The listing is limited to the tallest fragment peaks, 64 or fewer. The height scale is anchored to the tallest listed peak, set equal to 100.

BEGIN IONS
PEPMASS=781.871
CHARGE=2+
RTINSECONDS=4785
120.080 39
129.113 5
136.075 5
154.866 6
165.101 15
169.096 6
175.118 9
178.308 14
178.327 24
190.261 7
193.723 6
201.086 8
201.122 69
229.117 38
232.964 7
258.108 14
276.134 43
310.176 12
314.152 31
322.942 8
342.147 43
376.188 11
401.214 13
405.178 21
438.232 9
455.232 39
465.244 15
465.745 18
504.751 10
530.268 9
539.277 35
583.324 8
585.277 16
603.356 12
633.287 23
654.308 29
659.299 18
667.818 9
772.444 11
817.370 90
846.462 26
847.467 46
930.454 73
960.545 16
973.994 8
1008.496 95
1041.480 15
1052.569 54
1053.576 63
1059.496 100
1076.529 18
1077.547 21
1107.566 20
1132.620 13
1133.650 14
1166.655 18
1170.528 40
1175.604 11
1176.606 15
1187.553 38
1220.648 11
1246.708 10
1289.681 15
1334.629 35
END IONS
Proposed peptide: DIFQEIYDTQYK (confidence 0.99)
Precursor neutral mass: 1561.727 Da
Order not fixed by the main ion series: D1-I2, Y11-K12
Annotated peaks:
- 310.176: y2
- 438.232: y3
- 539.277: y4
- 654.308: y5
- 817.370: y6
- 930.454: y7
- 1059.496: y8
- 1187.553: y9
- 1334.629: y10
- 667.818: y10^2+
- 229.117: b2
- 376.188: b3
- 633.287: b5
- 1041.480: y8-H2O
- 1170.528: y9-NH3
- 585.277: y9-H2O^2+
- 659.299: y10-NH3^2+
- 201.122: a2
- 258.108: QE internal
- 276.134: FQ internal
- 405.178: FQE internal
- 120.080: Imm-F
- 136.075: Imm-Y

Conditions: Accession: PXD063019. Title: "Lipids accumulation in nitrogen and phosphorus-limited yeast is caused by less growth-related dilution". Organisms in this study: Yarrowia lipolytica and Rhodotorula toruloides. The sample was digested using trypsin. These are HCD spectra.